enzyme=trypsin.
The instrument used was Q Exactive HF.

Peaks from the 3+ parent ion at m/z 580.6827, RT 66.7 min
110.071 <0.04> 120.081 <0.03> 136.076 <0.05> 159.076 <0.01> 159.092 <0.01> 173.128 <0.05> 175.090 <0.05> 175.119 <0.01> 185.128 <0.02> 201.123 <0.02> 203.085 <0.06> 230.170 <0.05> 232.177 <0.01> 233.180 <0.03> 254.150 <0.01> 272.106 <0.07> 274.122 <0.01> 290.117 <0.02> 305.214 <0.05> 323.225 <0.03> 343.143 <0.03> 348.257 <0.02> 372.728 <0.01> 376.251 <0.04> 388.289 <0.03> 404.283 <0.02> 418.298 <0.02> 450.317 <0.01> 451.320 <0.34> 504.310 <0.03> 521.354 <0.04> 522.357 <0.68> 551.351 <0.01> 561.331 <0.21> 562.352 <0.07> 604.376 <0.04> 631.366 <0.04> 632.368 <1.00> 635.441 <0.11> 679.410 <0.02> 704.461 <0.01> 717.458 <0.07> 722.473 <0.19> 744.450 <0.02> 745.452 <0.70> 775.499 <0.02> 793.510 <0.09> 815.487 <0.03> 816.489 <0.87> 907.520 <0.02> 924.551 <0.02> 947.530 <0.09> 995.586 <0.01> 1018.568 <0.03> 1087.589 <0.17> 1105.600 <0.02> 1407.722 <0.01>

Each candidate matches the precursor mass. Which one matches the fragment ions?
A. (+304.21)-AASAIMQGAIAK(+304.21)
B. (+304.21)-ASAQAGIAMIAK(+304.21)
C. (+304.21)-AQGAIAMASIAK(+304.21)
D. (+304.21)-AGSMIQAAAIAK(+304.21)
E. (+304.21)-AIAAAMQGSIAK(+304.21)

It's C: (+304.21)-AQGAIAMASIAK(+304.21).

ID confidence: 0.99
Annotated peaks:
m/z 632.368: b4
m/z 816.489: b6
m/z 745.452: b5
m/z 522.357: y2
m/z 451.320: y1
m/z 561.331: b3
m/z 722.473: y4
m/z 1087.589: b9-H2O
m/z 635.441: y3
m/z 947.530: b7
m/z 793.510: y5
m/z 272.106: MAS-H2O internal
m/z 717.458: a5
m/z 203.085: AM internal
m/z 305.214: tag ion
m/z 175.090: AM-CO internal
m/z 173.128: SI-CO internal
m/z 376.251: b1
m/z 604.376: a4
m/z 504.310: b2
m/z 1018.568: b8
m/z 924.551: y6
m/z 1105.600: b9
m/z 348.257: a1
m/z 775.499: y5-H2O
m/z 201.123: SI internal
m/z 907.520: y6-NH3
m/z 185.128: AI internal
m/z 290.117: MAS internal
m/z 704.461: y4-H2O
m/z 159.076: AS internal
m/z 995.586: y7
m/z 274.122: AMA internal